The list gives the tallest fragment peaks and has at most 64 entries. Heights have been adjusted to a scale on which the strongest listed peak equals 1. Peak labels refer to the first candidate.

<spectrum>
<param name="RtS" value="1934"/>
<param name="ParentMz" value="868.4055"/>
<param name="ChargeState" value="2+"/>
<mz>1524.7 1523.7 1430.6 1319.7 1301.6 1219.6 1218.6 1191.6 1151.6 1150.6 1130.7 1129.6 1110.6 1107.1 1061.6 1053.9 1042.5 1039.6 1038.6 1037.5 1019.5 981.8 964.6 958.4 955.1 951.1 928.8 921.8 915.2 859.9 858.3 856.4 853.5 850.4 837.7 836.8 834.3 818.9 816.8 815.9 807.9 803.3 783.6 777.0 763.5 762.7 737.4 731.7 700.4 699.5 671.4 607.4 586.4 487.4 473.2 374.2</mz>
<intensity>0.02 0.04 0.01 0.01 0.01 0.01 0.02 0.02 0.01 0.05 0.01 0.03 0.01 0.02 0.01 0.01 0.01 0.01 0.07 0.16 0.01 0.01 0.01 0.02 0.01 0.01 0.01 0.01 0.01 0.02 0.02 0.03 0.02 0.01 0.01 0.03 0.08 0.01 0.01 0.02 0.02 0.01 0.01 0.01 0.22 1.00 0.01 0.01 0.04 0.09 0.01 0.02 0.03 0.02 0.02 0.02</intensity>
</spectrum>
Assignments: 607.4 (y5) | 1037.5 (y9) | 1150.6 (y10 +L) | 1523.7 (y13 +PFE) | 762.7 (y13++) | 586.4 (b5) | 699.5 (b6 +L) | 1129.6 (b10) | 700.4 (b6 13C) | 1038.6 (y9 13C) | 1130.7 (b10 13C) | 1151.6 (y10 13C) | 1524.7 (y13 13C)
Best candidate: VIPFELPM(ox)GEGEDMR
Estimated probability: 90%
Modified residues: oxidation on M8
Elemental formula: C75H118N18O25S2
Monoisotopic mass: 1734.7957 Da
Matched intensity: 64%
Bond coverage: 4 of 14
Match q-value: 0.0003
Observed mass: 1734.796 Da

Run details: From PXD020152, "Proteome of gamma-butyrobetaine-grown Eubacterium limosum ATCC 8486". Sample origin: Eubacterium limosum. Recorded for this sample: strain: ATCC 8486; genome: CP019962.1; material: cells; treatment: gamma-butyrobetaine as growth substrate; dose: 50 mM; medium: defined anaerobic low salt medium. The protease here was trypsin. The experiment used Orbitrap Fusion as its mass spectrometer. Low-resolution MS/MS; allow 0.5 m/z on fragment masses.